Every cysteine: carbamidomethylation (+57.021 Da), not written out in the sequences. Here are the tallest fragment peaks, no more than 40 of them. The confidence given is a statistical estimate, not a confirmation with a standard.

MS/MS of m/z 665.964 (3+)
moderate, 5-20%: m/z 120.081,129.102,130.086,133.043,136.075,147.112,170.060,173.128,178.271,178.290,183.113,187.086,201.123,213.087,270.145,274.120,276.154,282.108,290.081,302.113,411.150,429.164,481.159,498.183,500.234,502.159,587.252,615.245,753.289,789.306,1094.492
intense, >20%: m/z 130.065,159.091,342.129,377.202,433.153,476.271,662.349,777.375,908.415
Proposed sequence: ISSPDECLWMDWVTEK
Chance of being right: 99%
Formula: C88H130N20O29S2; Intensity explained: 78%; Measured neutral mass: 1994.870 Da
Fragment matches: [(147.11, "y1"), (276.15, "y2"), (377.20, "y3"), (476.27, "y4"), (662.35, "y5"), (777.38, "y6"), (908.42, "y7"), (1094.49, "y8"), (201.12, "b2"), (500.23, "b5"), (789.31, "b7"), (129.10, "y1-H2O"), (130.09, "y1-NH3"), (183.11, "b2-H2O"), (270.15, "b3-H2O"), (173.13, "a2"), (213.09, "int. PD"), (274.12, "int. CL"), (290.08, "int. EC"), (302.11, "int. DW"), (342.13, "int. PDE"), (433.15, "int. WMD"), (502.16, "int. PDEC"), (615.25, "int. PDECL"), (133.04, "imm(C(cam))"), (159.09, "imm(W)")]

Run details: The sample was obtained from Homo sapiens. The sample: material: conditioned medium; strain: follower subpopulation. Proteins were proteolysed with trypsin. Instrument: Thermo Orbitrap Fusion Lumos Tribrid (fragmentation by HCD).